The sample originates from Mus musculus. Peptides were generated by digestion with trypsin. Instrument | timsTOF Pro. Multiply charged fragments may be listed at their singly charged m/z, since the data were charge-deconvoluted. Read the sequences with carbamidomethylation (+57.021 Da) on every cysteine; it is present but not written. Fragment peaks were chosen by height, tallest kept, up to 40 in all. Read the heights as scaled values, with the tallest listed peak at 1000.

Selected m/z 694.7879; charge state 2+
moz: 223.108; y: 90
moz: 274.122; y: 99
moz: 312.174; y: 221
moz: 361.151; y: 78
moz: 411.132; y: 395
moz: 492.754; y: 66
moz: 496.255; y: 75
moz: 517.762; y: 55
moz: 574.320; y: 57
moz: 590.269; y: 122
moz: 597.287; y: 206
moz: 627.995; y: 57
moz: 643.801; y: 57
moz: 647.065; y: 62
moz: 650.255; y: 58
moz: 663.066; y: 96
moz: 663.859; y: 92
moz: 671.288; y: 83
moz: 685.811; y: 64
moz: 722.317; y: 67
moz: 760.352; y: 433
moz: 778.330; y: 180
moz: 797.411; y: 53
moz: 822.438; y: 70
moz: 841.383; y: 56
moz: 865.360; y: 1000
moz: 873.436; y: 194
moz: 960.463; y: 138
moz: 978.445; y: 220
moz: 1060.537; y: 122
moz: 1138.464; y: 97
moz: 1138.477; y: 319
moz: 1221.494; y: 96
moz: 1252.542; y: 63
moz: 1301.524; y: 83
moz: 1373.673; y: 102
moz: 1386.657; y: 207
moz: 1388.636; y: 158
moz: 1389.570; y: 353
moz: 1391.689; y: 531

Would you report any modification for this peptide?
The answer is no.

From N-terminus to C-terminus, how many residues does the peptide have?
Residues: 11.

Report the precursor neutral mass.
A neutral mass of 1387.561 Da follows from (m/z − 1.00728) × 2.

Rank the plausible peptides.
SYCLSGMYDHR - 99%

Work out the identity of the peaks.
865.36 y7
411.13 b3
1138.48 y9
312.17 y2
978.45 y8
778.33 y6
590.27 y4
274.12 internal CL
223.11 a2
1301.52 y10
361.15 internal CLS
650.26 b6-H2O

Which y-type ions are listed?
y2, y4, y6, y7, y8, y9 and y10.

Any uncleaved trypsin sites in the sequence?
No missed sites.

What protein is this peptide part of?
Heterogeneous nuclear ribonucleoprotein F (Hnrnpf, Q9Z2X1), residues 265 to 275.